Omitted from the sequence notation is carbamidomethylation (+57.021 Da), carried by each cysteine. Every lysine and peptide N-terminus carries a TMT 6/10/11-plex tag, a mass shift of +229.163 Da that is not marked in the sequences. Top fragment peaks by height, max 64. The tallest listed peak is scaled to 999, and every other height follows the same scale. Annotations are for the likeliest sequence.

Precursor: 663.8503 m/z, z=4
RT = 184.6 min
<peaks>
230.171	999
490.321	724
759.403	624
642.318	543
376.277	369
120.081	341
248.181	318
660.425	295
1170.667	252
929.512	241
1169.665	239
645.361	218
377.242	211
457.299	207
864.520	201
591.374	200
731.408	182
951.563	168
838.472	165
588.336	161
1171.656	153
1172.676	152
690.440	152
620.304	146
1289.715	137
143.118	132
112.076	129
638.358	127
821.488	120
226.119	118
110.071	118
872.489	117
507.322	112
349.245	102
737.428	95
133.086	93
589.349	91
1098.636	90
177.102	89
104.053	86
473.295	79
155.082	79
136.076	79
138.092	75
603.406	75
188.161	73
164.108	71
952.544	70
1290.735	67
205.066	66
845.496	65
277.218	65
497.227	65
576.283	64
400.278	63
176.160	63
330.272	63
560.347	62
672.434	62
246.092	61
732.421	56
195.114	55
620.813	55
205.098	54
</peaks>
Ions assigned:
104.053	M immonium
120.081	F immonium
226.119	internal-GPA
230.171	tag ion
246.092	internal-GMG
376.277	y1
400.278	b2
457.299	b3
473.295	y2-NH3
490.321	y2
560.347	a4
588.336	b4
603.406	y3
645.361	b5
660.425	y4
731.408	a6
759.403	b6
864.520	y6
872.489	b7
929.512	b8
Best hit: GIGMGNLGPAGM(ox)GMEGIGFGINK
Assignment confidence: 50%
Other candidates: GIGMGNLGPAGMGM(ox)EGIGFGINK - 50%
Species: Mus musculus

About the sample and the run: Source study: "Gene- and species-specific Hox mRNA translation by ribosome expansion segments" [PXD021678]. Sample species: Mus musculus. Sample details: strain: C3H/10T1/2; material: cell lysate; extract: 4xS1m aptamer RNA pulldown, RNase A eluate. Digest: trypsin. The instrument in this experiment was LTQ Orbitrap Elite; ions were fragmented by HCD.